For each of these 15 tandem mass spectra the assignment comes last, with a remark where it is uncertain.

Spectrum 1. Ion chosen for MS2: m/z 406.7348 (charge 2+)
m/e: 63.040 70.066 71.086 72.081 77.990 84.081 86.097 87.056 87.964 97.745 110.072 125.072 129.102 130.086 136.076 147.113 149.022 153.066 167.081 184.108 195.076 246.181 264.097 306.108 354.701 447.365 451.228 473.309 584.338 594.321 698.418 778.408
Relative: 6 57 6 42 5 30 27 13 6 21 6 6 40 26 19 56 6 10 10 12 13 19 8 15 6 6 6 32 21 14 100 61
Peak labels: nothing assigned
Best hit: none found

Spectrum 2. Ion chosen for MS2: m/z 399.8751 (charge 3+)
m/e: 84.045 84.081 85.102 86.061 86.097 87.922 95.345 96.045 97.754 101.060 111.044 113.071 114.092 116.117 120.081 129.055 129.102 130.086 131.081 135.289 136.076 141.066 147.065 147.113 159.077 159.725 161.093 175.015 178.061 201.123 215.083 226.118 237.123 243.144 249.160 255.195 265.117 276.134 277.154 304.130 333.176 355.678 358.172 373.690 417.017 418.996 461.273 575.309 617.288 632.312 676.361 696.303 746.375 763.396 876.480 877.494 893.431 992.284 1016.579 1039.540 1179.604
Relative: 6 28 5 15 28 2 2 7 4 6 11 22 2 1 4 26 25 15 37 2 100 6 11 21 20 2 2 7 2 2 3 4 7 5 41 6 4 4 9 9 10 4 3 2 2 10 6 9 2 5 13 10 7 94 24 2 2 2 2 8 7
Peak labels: y1+ +K (147.11); y3+ +GE (333.18); y4+ +K (461.27); y5+ +N (575.31); y6+ +T (676.36); y7+ +S (763.40); y8+ +L (876.48); y9+ +Y (1039.54); b2+ +GT (159.08); y1-H2O+ (129.10); y1-NH3+ (130.09); y7-NH3+ (746.38); y7-NH3++ (373.69); b2-H2O+ (141.07); b3-H2O+ (304.13); a2+ (131.08); internal-LS (201.12); internal-TY-CO (237.12); internal-NK (243.14); internal-YL-CO (249.16); internal-TY (265.12); internal-YL (277.15); imm. E-H2O (84.05); imm. K-NH3 (84.08); imm. L/I (86.10); imm. Y (136.08)
Best hit: GTYLSTNKGEK, 99%
Monoisotopic mass: 1196.6037 Da
Matched intensity: 73%
Bond coverage: 8 of 10

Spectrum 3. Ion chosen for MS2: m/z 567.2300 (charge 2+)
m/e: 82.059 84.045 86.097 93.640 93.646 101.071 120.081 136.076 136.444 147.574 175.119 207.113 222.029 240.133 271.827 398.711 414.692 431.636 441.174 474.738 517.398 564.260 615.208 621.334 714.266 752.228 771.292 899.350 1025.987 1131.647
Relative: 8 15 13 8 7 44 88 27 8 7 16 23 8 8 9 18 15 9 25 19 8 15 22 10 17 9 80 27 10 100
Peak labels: nothing assigned
Best hit: none found

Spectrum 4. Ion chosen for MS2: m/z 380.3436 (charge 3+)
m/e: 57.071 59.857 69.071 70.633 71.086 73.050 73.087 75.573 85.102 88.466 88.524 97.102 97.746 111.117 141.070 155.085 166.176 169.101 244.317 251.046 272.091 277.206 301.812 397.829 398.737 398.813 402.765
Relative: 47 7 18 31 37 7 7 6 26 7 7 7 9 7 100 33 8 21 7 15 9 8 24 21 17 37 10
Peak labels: nothing assigned
Best hit: not identified

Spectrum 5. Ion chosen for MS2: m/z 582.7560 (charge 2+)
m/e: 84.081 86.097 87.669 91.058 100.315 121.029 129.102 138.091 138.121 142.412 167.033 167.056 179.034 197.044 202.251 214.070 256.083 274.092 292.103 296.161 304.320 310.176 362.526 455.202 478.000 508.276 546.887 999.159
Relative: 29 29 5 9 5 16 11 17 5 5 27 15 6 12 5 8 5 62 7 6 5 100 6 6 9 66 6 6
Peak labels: nothing assigned
Best hit: not identified

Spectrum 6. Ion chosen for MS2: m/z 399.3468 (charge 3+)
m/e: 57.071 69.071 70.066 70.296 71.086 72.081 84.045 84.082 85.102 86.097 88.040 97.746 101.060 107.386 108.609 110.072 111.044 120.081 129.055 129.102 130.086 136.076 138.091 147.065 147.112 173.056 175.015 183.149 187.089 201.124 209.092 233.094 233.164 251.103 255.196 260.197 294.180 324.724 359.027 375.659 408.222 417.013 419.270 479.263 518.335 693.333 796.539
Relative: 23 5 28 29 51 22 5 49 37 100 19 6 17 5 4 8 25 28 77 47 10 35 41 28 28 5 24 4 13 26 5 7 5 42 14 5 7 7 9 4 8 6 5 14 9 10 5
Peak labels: nothing assigned
Best hit: none found

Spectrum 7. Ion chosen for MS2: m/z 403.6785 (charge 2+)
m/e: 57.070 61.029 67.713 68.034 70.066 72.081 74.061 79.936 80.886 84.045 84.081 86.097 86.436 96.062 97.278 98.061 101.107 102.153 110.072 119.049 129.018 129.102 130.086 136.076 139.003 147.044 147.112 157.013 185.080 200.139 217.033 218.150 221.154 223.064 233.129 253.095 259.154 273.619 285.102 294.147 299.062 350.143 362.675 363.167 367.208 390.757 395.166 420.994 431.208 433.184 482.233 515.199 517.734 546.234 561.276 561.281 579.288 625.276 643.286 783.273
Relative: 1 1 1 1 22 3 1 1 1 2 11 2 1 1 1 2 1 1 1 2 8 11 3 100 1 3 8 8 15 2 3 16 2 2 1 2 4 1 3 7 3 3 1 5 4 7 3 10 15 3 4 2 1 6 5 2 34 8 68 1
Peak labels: nothing assigned
Best hit: no confident match

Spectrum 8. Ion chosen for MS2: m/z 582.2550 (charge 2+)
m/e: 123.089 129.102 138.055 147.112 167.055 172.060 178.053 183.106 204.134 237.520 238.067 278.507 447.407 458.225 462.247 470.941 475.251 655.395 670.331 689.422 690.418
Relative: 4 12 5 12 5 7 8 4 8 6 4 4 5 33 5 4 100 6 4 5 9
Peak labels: nothing assigned
Best hit: unknown

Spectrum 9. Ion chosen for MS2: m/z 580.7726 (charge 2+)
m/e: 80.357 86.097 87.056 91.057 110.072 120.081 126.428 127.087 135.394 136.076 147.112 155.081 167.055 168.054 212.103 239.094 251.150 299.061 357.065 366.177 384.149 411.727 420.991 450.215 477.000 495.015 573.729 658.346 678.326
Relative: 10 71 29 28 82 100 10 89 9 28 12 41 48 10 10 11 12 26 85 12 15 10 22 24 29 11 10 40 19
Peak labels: nothing assigned
Best hit: no reliable match

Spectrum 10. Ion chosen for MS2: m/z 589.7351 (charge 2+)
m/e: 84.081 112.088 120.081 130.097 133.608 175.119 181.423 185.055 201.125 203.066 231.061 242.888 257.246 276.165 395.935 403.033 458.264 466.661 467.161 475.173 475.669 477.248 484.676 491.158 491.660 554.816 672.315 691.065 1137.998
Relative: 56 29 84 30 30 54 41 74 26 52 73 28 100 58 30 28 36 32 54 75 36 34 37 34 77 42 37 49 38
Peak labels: nothing assigned
Best hit: unassigned

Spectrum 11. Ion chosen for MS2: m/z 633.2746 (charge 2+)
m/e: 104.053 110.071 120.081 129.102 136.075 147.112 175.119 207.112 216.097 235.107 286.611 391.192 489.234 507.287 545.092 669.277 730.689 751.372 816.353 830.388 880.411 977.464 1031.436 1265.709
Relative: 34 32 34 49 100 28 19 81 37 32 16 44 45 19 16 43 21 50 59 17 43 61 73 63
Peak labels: y1+ +R (175.12); y3+ +SE (391.19); y5+ +YD (669.28); y6+ +F (816.35); y8+ +SQ (1031.44); b2+ +AY (235.11); a2+ (207.11); internal-SQ (216.10); imm. F (120.08); imm. Y (136.08)
Best hit: AYSQFYDSER, 90%
Monoisotopic mass: 1264.5360 Da
Matched intensity: 51%
Bond coverage: 5 of 9

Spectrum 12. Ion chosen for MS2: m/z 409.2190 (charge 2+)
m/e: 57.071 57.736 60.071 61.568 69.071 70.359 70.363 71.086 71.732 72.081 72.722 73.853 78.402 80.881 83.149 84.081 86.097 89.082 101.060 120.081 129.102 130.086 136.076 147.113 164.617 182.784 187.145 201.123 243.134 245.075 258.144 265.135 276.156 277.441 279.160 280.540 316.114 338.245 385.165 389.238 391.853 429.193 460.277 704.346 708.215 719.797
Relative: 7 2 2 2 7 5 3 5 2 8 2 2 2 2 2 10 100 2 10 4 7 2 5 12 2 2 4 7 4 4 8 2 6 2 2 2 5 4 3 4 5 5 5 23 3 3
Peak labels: y1+ +K (147.11); y2+ +E (276.16); y3+ +I (389.24); y4+ +A (460.28); y6+ +DE (704.35); b4+ (429.19); y1-H2O+ (129.10); y1-NH3+ (130.09); y2-H2O+ (258.14); a2+ (201.12); internal-IE (243.13); internal-DE (245.08); internal-DEA (316.11); imm. K-NH3 (84.08); imm. L/I (86.10)
Best hit: IDEAIEK, 70% or LEDAIEK, 15%
More than one peptide fits the precursor and some of the fragments.

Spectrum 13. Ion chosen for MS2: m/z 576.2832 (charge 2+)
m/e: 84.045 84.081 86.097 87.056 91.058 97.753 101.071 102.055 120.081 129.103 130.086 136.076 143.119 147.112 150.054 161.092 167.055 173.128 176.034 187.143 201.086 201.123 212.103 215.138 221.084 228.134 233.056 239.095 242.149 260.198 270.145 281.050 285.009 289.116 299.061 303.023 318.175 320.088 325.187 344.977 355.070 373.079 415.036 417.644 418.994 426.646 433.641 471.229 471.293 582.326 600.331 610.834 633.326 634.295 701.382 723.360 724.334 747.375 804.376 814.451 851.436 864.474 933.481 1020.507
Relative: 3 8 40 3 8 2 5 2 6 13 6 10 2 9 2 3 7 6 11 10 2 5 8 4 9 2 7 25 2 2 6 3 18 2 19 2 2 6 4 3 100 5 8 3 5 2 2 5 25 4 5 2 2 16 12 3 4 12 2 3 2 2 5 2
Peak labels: nothing assigned
Best hit: unknown

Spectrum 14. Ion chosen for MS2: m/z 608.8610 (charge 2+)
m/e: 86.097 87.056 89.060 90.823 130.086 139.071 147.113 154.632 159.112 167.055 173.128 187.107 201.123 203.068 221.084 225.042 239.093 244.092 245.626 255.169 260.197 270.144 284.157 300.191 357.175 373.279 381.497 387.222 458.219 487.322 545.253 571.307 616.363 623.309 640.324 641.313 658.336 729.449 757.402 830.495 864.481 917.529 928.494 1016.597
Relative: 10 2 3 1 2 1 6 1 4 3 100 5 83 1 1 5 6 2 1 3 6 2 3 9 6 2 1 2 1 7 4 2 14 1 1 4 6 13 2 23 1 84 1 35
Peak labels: nothing assigned
Best hit: no peptide assigned

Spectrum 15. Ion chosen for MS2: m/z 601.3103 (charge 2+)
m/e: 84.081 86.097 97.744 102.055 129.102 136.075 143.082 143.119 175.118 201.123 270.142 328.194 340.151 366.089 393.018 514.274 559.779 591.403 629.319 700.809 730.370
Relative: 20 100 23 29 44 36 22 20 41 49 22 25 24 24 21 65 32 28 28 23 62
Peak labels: nothing assigned
Best hit: unidentified

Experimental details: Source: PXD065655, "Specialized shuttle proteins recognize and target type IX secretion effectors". Organism(s): Flavobacterium johnsoniae. The study asks which PorP/SprF-like shuttle proteins recognize Type B C-terminal domains (CTDs) of type IX secretion substrates in Flavobacterium johnsoniae. Strains producing sfGFP fused to various CTDs, or periplasmic sfGFP as a control, were cross-linked and anti-GFP pull-downs were analysed by label-free quantitative proteomics, with three biological replicates each injected three times. The proteins were cleaved with trypsin. MS used: Q Exactive Plus. Fragments with a clear isotope pattern were recalculated as singly charged ions.